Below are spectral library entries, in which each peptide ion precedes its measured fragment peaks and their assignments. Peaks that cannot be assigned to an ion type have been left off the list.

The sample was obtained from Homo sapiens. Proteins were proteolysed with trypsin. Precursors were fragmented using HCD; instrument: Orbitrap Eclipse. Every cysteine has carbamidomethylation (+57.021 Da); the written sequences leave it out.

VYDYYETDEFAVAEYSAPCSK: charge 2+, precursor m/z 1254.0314
120.08 5 imm(F)
129.10 6 y1-H2O
136.07 35 imm(Y)
230.10 8 PC-CO internal
234.14 5 y2
235.14 16 a2
251.10 9 YS internal
258.09 18 PC internal
263.14 7 b2
279.10 10 YD internal
293.11 10 YE internal
345.12 7 PCS internal
378.17 36 b3
394.17 17 y3
473.21 7 y4-H2O
491.23 100 y4
541.23 6 b4
562.26 23 y5
571.20 5 DYYE internal
649.30 21 y6
704.29 6 b5
812.36 24 y7
941.40 13 y8
1012.43 43 y9
1111.51 18 y10
1182.53 21 y11
1329.60 17 y12
1458.66 12 y13
1674.73 20 y15
Confidence: 99%

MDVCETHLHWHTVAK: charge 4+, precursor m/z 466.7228
129.10 25 y1-H2O
130.09 16 y1-NH3
133.04 17 imm(C(cam))
147.11 18 y1
159.09 11 imm(W)
187.11 100 DV-CO internal
200.14 6 y2-H2O
201.12 6 y2-NH3
215.10 13 DV internal
218.15 22 y2
219.08 12 a2
239.11 13 TH internal
247.08 21 b2
251.15 6 HL internal
290.08 8 CE internal
317.22 9 y3
324.14 10 HW internal
418.27 16 y4
439.74 7 y7^2
506.91 18 y12^3
539.94 12 y13^3
540.27 15 y13^3+i
555.33 21 y5
578.28 9 y14^3
615.33 14 y10^2
670.83 9 y11-H2O^2
671.34 10 y11-NH3^2
679.85 14 y11^2
680.36 18 y11^2+i
741.41 13 y6
750.87 15 y12-H2O^2
751.36 24 y12-NH3^2
759.87 82 y12^2
878.46 15 y7
991.54 10 y8
Confidence: 99%

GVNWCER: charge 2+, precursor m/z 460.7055
129.10 100 a2
157.10 20 b2
158.09 5 y1-NH3
159.09 7 imm(W)
175.12 25 y1
271.14 7 b3
273.13 12 NW-CO internal
301.13 6 NW internal
304.16 12 y2
374.15 9 y5-NH3^2
447.16 6 y3-NH3
451.70 7 precursor-H2O^2
464.19 43 y3
650.27 39 y4
747.29 21 y5-NH3
764.31 92 y5
Confidence: 99%

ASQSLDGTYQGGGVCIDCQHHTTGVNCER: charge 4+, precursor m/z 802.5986
133.04 10 imm(C(cam))
136.08 59 imm(Y)
175.12 16 y1
198.09 15 SQ-H2O internal
216.10 16 SQ internal
269.12 10 b3-H2O
292.13 17 YQ internal
356.16 15 b4-H2O
374.17 18 b4
469.24 9 b5-H2O
578.24 10 y4
584.26 12 b6-H2O
629.60 10 y15^3
734.33 17 y6
742.33 13 b8-H2O
749.82 16 y12^2
750.32 18 y12^2+i
762.32 11 y20^3
798.34 9 precursor-NH3^4
807.33 32 y13^2
835.37 33 y7
863.87 23 y14^2
869.38 10 y23^3
907.72 9 y24^3
935.38 18 y15-NH3^2
936.42 55 y8
943.89 78 y15^2
993.43 20 y16^2
1021.93 17 y17^2
1050.44 34 y18^2
1070.45 15 y19-NH3^2
1073.48 52 y9
1078.95 100 y19^2
1134.46 23 y20-NH3^2
1142.99 16 y20^2
1210.54 22 y10
1222.55 10 b13
Confidence: 99%